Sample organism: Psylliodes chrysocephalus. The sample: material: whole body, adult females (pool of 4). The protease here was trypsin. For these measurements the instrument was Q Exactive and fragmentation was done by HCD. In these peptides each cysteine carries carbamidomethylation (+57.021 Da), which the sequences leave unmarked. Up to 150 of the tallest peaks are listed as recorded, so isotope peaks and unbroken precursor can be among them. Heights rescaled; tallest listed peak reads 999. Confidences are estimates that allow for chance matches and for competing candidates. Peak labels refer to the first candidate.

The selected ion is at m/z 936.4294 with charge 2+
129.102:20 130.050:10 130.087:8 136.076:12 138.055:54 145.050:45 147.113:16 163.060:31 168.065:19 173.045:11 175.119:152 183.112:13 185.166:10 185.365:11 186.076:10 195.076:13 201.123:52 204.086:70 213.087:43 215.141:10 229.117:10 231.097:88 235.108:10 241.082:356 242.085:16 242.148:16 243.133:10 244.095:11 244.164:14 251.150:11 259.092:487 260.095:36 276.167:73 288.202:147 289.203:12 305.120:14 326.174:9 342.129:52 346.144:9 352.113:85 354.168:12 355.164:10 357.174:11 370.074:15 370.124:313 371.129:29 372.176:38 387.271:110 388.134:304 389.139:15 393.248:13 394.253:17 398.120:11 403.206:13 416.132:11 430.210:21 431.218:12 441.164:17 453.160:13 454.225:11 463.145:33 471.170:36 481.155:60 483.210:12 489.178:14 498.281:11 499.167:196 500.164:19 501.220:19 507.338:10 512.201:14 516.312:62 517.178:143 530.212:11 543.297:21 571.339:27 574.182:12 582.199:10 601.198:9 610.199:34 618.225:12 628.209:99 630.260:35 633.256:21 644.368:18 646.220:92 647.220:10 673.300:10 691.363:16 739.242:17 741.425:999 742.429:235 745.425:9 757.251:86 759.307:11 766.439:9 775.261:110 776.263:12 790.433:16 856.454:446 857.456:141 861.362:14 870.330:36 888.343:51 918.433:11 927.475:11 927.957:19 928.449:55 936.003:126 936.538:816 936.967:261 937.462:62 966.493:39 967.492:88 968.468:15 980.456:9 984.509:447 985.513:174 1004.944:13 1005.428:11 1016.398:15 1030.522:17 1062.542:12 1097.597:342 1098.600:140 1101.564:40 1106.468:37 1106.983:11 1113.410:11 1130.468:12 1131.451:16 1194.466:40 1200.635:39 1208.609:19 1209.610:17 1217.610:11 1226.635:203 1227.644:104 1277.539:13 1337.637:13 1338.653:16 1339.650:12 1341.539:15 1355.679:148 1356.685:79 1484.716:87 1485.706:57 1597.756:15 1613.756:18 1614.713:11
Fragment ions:
175.119  y1
288.202  y2
387.271  y3
516.312  y4
644.368  y5
741.425  y6
856.454  y7
984.509  y8
1097.597  y9
1226.635  y10
1355.679  y11
1484.716  y12
1613.756  y13
259.092  b2
388.134  b3
517.178  b4
646.220  b5
775.261  b6
888.343  b7
1016.398  b8
966.493  y8-H2O
967.492  y8-NH3
1208.609  y10-H2O
1338.653  y11-NH3
241.082  b2-H2O
370.124  b3-H2O
499.167  b4-H2O
628.209  b5-H2O
757.251  b6-H2O
870.330  b7-H2O
1113.410  b9-H2O
231.097  a2
618.225  a5
201.123  internal-EV-CO
213.087  internal-DP
229.117  internal-EV
242.148  internal-LQ
243.133  internal-EL
354.168  internal-EEL-H2O
357.174  internal-LQD
372.176  internal-EEL
454.225  internal-LQDP
501.220  internal-EEEL
242.085  b2-H2O isotope
260.095  b2 isotope
289.203  y2 isotope
371.129  b3-H2O isotope
389.139  b3 isotope
647.220  b5 isotope
742.429  y6 isotope
776.263  b6 isotope
857.456  y7 isotope
985.513  y8 isotope
1098.600  y9 isotope
1209.610  y10-H2O isotope
1227.644  y10 isotope
1339.650  y11-NH3 isotope
1356.685  y11 isotope
Proposed peptides:
#1 EEEEEELQDPQEVLR, confident, 99%
Precursor error: +0.5 ppm
Share of listed intensity explained: 70%
Bonds covered: 13 of 14
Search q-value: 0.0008
Measured neutral mass: 1870.844 Da
Peptide ends: one end was not made by the enzyme
Order taken from the database: none